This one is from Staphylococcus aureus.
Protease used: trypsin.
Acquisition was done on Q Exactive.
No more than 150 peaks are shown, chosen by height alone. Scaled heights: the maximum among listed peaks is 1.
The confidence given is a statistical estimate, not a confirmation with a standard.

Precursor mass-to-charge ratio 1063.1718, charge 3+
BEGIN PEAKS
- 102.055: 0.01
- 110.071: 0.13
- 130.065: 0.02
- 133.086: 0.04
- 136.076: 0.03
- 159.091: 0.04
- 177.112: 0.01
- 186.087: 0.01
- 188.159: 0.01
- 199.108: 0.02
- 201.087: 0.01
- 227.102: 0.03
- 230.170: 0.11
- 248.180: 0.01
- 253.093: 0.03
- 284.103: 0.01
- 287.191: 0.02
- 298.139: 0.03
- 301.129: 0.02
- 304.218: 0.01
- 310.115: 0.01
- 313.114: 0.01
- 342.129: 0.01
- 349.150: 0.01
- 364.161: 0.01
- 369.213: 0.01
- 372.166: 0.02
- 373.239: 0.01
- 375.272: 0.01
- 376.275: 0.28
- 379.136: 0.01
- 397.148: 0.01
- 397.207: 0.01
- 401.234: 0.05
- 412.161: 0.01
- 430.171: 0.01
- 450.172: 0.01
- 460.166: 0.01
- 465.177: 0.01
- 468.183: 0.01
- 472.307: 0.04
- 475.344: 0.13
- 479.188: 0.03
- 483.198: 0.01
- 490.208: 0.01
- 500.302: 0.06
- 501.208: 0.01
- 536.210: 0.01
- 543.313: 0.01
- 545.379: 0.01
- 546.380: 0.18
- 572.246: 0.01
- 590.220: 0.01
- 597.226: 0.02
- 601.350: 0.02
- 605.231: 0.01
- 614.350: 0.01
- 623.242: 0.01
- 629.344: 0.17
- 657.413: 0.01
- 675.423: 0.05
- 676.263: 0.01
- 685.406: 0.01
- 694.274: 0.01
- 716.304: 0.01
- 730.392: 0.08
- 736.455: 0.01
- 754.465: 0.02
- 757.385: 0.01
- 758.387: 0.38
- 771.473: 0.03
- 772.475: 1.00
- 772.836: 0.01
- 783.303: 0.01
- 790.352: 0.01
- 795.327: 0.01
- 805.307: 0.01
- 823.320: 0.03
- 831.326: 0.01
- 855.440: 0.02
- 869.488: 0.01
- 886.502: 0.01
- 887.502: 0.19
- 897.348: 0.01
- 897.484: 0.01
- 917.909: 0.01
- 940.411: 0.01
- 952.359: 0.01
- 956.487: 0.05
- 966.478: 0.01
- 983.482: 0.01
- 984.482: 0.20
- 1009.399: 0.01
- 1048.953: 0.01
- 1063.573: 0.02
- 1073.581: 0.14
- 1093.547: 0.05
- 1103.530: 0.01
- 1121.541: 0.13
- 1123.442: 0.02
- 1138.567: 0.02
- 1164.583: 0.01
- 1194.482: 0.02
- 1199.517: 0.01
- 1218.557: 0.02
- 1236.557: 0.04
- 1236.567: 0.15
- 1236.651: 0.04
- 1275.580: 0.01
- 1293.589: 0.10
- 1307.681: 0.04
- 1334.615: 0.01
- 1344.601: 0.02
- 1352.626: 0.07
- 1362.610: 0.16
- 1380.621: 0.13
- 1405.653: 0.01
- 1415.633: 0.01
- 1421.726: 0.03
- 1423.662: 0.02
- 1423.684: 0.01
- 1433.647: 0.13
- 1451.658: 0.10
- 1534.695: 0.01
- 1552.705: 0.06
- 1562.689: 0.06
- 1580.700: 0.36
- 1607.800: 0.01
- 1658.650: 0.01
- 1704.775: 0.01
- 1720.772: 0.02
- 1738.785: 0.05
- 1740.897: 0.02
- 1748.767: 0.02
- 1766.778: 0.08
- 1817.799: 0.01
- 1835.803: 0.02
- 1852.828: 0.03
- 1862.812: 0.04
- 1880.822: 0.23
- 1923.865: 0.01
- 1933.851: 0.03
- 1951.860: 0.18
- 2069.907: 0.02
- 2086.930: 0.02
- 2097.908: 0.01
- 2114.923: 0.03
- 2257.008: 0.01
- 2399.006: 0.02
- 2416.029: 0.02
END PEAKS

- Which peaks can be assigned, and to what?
  102.06	imm. E
110.07	imm. H
136.08	imm. Y
159.09	imm. W
186.09	internal NA
199.11	internal EP-CO
201.09	internal AE
227.10	internal EP
230.17	cleaved tag
253.09	internal HD
287.19	b1
298.14	internal PEA
301.13	internal WN
310.12	internal HDG
342.13	internal DPE
349.15	internal NAY
364.16	internal PEH
372.17	internal WNA
373.24	a2
376.28	y1
397.15	internal HDGS
397.21	internal PEAV
401.23	b2
412.16	internal EWN-H2O
430.17	internal EWN
465.18	internal YWD
472.31	a3
475.34	y2
479.19	internal PEHD
500.30	b3
501.21	internal AEWN
536.21	internal AYWD
546.38	y3
601.35	a4
623.24	internal PEHDGS
629.34	b4
657.41	y4-H2O
675.42	y4
730.39	a5
754.47	y5-H2O
758.39	b5
772.48	y5
855.44	b6
869.49	y6-H2O
887.50	y6
956.49	a7
966.48	b7-H2O
984.48	b7
1048.95	b17-H2O++
1073.58	y7
1093.55	a8
1103.53	b8-H2O
1121.54	b8
1199.52	b19-H2O++
1218.56	b9-H2O
1236.57	b9
1236.65	y8
1275.58	b10-H2O
1293.59	b10
1307.68	y9
1344.60	y21++
1352.63	a11
1362.61	b11-H2O
1380.62	b11
1421.73	y10
1423.66	a12
1433.65	b12-H2O
1451.66	b12
1552.71	a13
1562.69	b13-H2O
1580.70	b13
1607.80	y11
1738.79	a14
1748.77	b14-H2O
1766.78	b14
1852.83	a15
1862.81	b15-H2O
1880.82	b15
1923.87	a16
1933.85	b16-H2O
1951.86	b16
2086.93	a17
2097.91	b17-NH3
2114.92	b17
2399.01	b19-NH3
2416.03	b19

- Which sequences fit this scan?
    (+229.16)-GNVEEPEHDGSAEWNAYWDPEAVK(+229.16): 99%

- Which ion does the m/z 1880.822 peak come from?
  The signal at m/z 1880.822 is annotated b15: the first 15 residues (GNVEEPEHDGSAEWN), charge 1+.

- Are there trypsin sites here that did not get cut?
  No.